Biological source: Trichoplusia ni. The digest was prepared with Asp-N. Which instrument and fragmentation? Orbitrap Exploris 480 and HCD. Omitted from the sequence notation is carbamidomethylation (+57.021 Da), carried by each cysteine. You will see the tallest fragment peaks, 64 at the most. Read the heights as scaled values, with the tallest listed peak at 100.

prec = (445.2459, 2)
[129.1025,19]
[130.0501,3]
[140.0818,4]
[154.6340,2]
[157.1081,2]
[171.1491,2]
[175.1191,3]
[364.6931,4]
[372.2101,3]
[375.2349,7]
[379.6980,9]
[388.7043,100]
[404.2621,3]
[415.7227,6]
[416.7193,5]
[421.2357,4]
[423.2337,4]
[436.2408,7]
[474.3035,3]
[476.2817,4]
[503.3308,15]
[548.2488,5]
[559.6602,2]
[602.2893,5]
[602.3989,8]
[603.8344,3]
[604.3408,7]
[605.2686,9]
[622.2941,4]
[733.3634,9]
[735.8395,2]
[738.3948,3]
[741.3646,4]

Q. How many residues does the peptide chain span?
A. It has 7 residues.

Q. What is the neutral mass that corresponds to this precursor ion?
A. The neutral mass is 888.477 Da, from (m/z − 1.00728) × 2.

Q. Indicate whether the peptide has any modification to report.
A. Yes. What should be reported: acetylation on the N-terminus.

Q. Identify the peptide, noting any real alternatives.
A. [Acetyl]-SRQTSRL
Confidence in the match: almost certain, 99%

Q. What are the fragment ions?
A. y3 at 375.2349, y4 at 476.2817, y5 at 604.3408, b1 at 130.0501, b5 at 602.2893, b6^2+ at 379.6980, y6-17^2+ at 372.2101, b6-17 at 741.3646, prec-18^2+ at 436.2408